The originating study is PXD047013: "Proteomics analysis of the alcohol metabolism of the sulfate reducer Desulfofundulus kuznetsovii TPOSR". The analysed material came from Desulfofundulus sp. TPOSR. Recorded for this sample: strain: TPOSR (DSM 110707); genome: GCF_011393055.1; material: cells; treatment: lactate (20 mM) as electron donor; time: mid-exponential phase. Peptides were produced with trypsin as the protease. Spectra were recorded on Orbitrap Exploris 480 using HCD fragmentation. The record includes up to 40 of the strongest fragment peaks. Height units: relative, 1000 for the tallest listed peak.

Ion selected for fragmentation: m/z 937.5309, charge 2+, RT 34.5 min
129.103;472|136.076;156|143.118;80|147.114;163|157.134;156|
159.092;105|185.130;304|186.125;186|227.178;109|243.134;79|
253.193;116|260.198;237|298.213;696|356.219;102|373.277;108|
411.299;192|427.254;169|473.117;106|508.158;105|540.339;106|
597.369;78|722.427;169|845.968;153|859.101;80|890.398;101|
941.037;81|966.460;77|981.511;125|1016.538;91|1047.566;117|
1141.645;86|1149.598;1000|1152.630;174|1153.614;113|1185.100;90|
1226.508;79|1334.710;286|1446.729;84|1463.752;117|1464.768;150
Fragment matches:
ion	m/z
y1	147.114
y2	260.198
y3	373.277
y5	722.427
y8	981.511
y10	1149.598
y12	1334.710
y13	1463.752
b2	185.130
b3	298.213
b4	411.299
b5	540.339
b6	597.369
b12	1152.630
y1-H2O	129.103
y13-NH3	1446.729
a2	157.134
GK internal	186.125
II internal	227.178
LE internal	243.134
ILE internal	356.219
imm(Y)	136.076
imm(W)	159.092
Leading candidate: AIILEGKPAGSDWYLLK (0.99)
Modifications: none | Chemical formula: C89H140N20O24 | Monoisotopic mass: 1873.0349 Da | Precursor error: +6.6 ppm | Share of listed intensity explained: 74% | Bonds covered: 11 of 16 | Observed mass: 1873.047 Da | Residues the ladder does not order: A1-I2, P8-A9, G10-D12, W13-Y14